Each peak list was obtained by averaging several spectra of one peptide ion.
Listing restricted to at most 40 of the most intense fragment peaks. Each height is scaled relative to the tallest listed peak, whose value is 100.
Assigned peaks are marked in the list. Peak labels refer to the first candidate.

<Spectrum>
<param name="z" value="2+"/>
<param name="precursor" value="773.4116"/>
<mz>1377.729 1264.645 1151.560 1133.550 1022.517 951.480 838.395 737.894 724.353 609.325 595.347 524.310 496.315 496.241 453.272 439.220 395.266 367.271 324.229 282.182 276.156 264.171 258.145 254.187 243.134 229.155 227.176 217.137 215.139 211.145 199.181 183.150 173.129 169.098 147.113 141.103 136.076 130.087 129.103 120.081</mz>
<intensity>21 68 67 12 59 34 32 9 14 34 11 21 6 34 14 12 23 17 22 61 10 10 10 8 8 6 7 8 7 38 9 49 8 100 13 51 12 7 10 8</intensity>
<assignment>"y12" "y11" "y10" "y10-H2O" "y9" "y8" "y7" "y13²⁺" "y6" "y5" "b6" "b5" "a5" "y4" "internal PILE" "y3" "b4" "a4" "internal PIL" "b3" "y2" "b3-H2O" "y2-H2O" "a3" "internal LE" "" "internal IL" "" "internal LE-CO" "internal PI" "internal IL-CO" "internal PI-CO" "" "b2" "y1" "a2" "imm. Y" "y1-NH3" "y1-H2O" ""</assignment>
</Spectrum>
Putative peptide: APILEALNDLGYEK, secure, 99%
Molecular formula: C70H112N16O23
Monoisotopic mass: 1544.8086 Da
Intensity explained: 97%
Protein match: ATP-dependent RNA helicase DeaD (deaD, P0A9P6)
Protein's organism: Escherichia coli
Order taken from the database: none

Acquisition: The biological source of the sample is Escherichia coli. Fragmentation: HCD.